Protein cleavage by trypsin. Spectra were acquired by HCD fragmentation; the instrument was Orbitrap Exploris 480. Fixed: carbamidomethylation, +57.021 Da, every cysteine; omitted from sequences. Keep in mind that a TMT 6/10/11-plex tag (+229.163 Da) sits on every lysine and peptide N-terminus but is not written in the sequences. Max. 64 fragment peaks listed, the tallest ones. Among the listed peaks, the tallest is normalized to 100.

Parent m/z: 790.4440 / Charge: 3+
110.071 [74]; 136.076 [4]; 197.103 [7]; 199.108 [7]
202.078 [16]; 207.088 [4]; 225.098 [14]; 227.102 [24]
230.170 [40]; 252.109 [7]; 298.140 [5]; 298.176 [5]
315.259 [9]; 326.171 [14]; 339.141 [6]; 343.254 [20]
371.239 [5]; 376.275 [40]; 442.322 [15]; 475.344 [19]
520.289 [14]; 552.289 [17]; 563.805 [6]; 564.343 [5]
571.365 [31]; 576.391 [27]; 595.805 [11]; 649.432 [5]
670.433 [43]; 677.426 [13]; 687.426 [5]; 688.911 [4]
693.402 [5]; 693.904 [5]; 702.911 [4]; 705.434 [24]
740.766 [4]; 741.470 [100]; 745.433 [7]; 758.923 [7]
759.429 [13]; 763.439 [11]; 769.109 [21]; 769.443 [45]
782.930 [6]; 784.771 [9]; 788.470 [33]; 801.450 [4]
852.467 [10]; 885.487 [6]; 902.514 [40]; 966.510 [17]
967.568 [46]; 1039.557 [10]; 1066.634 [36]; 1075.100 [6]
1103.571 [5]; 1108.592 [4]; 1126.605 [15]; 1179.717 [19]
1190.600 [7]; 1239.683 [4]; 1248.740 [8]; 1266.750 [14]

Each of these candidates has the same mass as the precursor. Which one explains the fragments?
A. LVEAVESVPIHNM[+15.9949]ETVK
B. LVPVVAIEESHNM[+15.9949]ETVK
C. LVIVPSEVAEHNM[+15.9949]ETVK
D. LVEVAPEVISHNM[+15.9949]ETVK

(D)
Ion matches (b and y): 14 for A, 15 for B, 12 for C and 20 for D.

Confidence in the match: almost certain
Peak assignments: H immonium = 110.071; SH-28 internal = 197.103; PE-28 internal = 199.108; SH-18 internal = 207.088; SH internal = 225.098; PE internal = 227.102; cleaved tag = 230.170; HN internal = 252.109; APE internal = 298.140; a1 = 315.259; PEV internal = 326.171; SHN internal = 339.141; b1 = 343.254; y1 = 376.275; b2 = 442.322; y2 = 475.344; y7-64(2+) = 520.289; y7(2+) = 552.289; y8-64(2+) = 563.805; b3 = 571.365; y3 = 576.391; y8(2+) = 595.805; b4 = 670.433; y4-18 = 687.426; b11-18(2+) = 693.402; b11-18(2+)+i = 693.904; y4 = 705.434; b5 = 741.470; b12(2+) = 759.429; precursor-64(3+) = 769.109; precursor-64(3+)+i = 769.443; precursor-17(3+) = 784.771; y5-64 = 788.470; y5 = 852.467; y6-64 = 902.514; y6 = 966.510; b7 = 967.568; b8 = 1066.634; y7 = 1103.571; y8-64 = 1126.605; b9 = 1179.717; y8 = 1190.600; y9-64 = 1239.683; b10-18 = 1248.740; b10 = 1266.750